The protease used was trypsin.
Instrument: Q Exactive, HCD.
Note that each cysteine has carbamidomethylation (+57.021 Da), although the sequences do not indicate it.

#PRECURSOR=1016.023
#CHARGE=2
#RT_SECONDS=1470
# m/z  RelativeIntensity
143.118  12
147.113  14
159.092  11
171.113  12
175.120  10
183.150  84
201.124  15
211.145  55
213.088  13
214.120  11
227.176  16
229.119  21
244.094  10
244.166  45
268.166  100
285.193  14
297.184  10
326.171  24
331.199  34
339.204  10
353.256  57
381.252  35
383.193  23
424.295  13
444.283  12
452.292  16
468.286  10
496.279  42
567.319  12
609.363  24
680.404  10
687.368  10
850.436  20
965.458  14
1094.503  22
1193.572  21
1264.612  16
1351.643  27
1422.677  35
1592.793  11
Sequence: LDPLGIASAVEDYNELSPK
Conf.: firm
Calculated mass: 2030.0208 Da
Backbone bonds with an ion: 16 of 18
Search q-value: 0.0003
Observed mass: 2030.031 Da
Residues whose order the peaks leave open: L1-D2, N14-E15
What each peak is: 143.12: int LG-CO; 147.11: y1; 171.11: int LG; 183.15: int PL-CO; 201.12: a2; 211.15: int PL; 213.09: int DP; 229.12: b2; 244.09: int NE; 244.17: y2; 268.17: int PLG; 326.17: b3; 331.20: y3; 381.25: int PLGI; 383.19: int DPLG; 444.28: y4; 452.29: int PLGIA; 468.29: a5; 496.28: b5; 609.36: b6; 680.40: b7; 687.37: y6; 850.44: y7; 965.46: y8; 1094.50: y9; 1193.57: y10; 1264.61: y11; 1351.64: y12; 1422.68: y13; 1592.79: y15